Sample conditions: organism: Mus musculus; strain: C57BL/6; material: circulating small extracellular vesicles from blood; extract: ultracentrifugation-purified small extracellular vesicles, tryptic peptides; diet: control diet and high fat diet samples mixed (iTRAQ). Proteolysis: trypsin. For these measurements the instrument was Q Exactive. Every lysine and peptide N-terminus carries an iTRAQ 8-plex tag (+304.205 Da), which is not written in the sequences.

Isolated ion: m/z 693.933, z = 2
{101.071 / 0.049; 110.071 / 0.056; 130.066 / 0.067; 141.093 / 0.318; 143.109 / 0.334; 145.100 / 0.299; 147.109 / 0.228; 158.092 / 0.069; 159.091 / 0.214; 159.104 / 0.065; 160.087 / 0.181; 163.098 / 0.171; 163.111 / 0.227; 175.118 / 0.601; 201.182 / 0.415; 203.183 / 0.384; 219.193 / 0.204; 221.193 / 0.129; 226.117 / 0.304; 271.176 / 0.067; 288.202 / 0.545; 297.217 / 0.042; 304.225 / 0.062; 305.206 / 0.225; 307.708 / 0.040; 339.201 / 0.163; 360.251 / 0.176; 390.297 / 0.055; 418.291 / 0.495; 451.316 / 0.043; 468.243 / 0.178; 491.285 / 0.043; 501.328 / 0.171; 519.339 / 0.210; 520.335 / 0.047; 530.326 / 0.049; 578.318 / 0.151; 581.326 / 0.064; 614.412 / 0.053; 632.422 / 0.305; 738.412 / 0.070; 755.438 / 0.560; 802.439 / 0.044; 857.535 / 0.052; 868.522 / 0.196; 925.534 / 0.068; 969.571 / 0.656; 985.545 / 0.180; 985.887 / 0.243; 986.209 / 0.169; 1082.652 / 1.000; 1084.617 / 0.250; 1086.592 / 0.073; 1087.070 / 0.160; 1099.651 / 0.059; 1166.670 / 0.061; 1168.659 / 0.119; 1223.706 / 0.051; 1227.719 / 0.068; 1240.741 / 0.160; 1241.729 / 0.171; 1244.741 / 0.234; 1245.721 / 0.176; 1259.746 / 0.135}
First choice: LTLPQLEIR
Confidence: near certain
Could also be: none in contention
Modified residues: only the fixed ones
Calculated mass: 1385.8549 Da
Intensity explained: 48%
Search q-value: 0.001
Order taken from the database: P4-Q5, L6-E7
Fragment assignments:
{101.071 / 0.049 "imm(Q)"; 110.071 / 0.056 "unknown"; 130.066 / 0.067 "unknown"; 141.093 / 0.318 "unknown"; 143.109 / 0.334 "unknown"; 145.100 / 0.299 "unknown"; 147.109 / 0.228 "unknown"; 158.092 / 0.069 "y1-NH3"; 159.091 / 0.214 "unknown"; 159.104 / 0.065 "unknown"; 160.087 / 0.181 "unknown"; 163.098 / 0.171 "unknown"; 163.111 / 0.227 "unknown"; 175.118 / 0.601 "y1"; 201.182 / 0.415 "unknown"; 203.183 / 0.384 "unknown"; 219.193 / 0.204 "unknown"; 221.193 / 0.129 "unknown"; 226.117 / 0.304 "internal-PQ"; 271.176 / 0.067 "y2-NH3"; 288.202 / 0.545 "y2"; 297.217 / 0.042 "unknown"; 304.225 / 0.062 "unknown"; 305.206 / 0.225 "unknown"; 307.708 / 0.040 "unknown"; 339.201 / 0.163 "internal-LPQ"; 360.251 / 0.176 "unknown"; 390.297 / 0.055 "a1"; 418.291 / 0.495 "b1"; 451.316 / 0.043 "unknown"; 468.243 / 0.178 "internal-PQLE"; 491.285 / 0.043 "unknown"; 501.328 / 0.171 "b2-H2O"; 519.339 / 0.210 "b2"; 520.335 / 0.047 "unknown"; 530.326 / 0.049 "y4"; 578.318 / 0.151 "unknown"; 581.326 / 0.064 "internal-PQLEI"; 614.412 / 0.053 "b3-H2O"; 632.422 / 0.305 "b3"; 738.412 / 0.070 "y6-NH3"; 755.438 / 0.560 "y6"; 802.439 / 0.044 "unknown"; 857.535 / 0.052 "b5"; 868.522 / 0.196 "y7"; 925.534 / 0.068 "unknown"; 969.571 / 0.656 "y8"; 985.545 / 0.180 "unknown"; 985.887 / 0.243 "unknown"; 986.209 / 0.169 "unknown"; 1082.652 / 1.000 "b7-NH3"; 1084.617 / 0.250 "unknown"; 1086.592 / 0.073 "unknown"; 1087.070 / 0.160 "unknown"; 1099.651 / 0.059 "b7"; 1166.670 / 0.061 "unknown"; 1168.659 / 0.119 "unknown"; 1223.706 / 0.051 "unknown"; 1227.719 / 0.068 "unknown"; 1240.741 / 0.160 "unknown"; 1241.729 / 0.171 "unknown"; 1244.741 / 0.234 "unknown"; 1245.721 / 0.176 "unknown"; 1259.746 / 0.135 "unknown"}